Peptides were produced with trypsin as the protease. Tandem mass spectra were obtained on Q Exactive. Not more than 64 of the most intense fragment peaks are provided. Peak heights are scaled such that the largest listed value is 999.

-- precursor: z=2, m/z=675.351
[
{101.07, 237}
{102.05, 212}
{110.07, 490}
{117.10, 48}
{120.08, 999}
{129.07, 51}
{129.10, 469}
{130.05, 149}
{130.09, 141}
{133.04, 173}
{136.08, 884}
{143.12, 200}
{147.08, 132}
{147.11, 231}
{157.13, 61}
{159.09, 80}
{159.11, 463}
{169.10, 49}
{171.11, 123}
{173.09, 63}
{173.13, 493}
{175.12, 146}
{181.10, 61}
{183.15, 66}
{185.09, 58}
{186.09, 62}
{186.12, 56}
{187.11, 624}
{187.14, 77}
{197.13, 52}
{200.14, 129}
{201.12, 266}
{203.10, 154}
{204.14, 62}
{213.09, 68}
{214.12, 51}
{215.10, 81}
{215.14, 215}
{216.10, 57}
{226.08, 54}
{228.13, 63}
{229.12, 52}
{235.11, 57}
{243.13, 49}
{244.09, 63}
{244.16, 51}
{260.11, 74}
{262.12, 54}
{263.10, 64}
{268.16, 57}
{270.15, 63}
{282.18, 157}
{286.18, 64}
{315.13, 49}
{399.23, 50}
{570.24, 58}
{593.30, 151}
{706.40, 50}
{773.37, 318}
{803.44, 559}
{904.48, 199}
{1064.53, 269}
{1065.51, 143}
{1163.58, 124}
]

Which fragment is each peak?
120.08: immonium F
133.04: immonium C(cam)
159.11: a2+
169.10: b2-H2O+
175.12: y1+
187.11: b2+
268.16: b3-H2O+
286.18: b3+
593.30: y5+
803.44: y7+
904.48: y8+
1163.58: y10+

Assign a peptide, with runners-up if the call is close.
SVVC[Carbamidomethyl]TPLSFPSR 0.99

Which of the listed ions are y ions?
y1, y5, y7, y8 and y10.

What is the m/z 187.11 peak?
At m/z 187.11: b2+, corresponding to the first 2 residues (SV), charge 1+.

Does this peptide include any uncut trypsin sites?
It has none.

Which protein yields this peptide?
Keratin-associated protein (Krtap13, O88375), residues 171 to 182.